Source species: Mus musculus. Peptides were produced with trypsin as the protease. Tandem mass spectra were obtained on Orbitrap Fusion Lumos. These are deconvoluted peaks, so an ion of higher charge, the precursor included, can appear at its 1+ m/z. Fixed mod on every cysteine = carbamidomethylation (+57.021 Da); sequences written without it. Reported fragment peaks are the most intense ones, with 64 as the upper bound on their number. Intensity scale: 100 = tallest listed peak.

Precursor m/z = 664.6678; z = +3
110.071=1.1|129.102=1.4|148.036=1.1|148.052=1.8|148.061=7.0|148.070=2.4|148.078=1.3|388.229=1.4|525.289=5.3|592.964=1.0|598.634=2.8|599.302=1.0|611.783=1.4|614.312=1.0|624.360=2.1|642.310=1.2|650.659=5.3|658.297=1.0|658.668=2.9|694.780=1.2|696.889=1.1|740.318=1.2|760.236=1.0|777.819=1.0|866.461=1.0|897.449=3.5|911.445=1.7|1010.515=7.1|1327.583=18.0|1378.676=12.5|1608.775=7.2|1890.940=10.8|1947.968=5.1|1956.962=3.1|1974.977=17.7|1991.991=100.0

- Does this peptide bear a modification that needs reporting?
  The answer is no.

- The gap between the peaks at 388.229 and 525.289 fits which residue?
  Gap of 137.060 observed, consistent with residue mass 137.059 for histidine (H).

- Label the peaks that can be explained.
  388.229 -> y3 | 525.289 -> y4 | 624.360 -> y5 | 866.461 -> y7 | 1010.515 -> y9 | 1378.676 -> y13 | 1608.775 -> y15 | 897.449 -> y17^2 | 598.634 -> y17^3 | 1890.940 -> y18 | 614.312 -> b6 | 911.445 -> b9 | 611.783 -> b13-H2O^2 | 658.668 -> prec-H2O^3 | 1991.991 -> prec | 110.071 -> Imm-H

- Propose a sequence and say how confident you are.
  TPGKTEPEAAGSNQVHNVR [99%]